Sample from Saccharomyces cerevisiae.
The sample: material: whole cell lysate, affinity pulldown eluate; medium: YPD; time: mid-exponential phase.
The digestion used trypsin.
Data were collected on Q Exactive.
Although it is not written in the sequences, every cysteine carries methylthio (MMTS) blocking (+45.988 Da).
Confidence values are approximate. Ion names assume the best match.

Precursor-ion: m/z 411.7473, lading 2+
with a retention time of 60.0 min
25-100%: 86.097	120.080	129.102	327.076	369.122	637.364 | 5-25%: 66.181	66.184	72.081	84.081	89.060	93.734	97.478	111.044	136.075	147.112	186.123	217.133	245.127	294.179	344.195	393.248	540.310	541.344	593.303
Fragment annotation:
m/z 72.081: V immonium
m/z 84.081: K-NH3 immonium
m/z 120.080: F immonium
m/z 129.102: y1-H2O
m/z 147.112: y1
m/z 186.123: b2
m/z 294.179: y2
m/z 344.195: int(PFV)
m/z 393.248: y3
m/z 540.310: y4
m/z 637.364: y5
Candidate sequences:
#1 GKPFVFK (0.99)
Formula: C42H63N9O8
Calculated monoisotopic mass: 821.4800 Da
Error: +0.1 ppm
Backbone bonds with an ion: 5 of 6
Protein's organism: Saccharomyces cerevisiae
Observed mass: 821.480 Da
Residues whose order the peaks leave open: G1-K2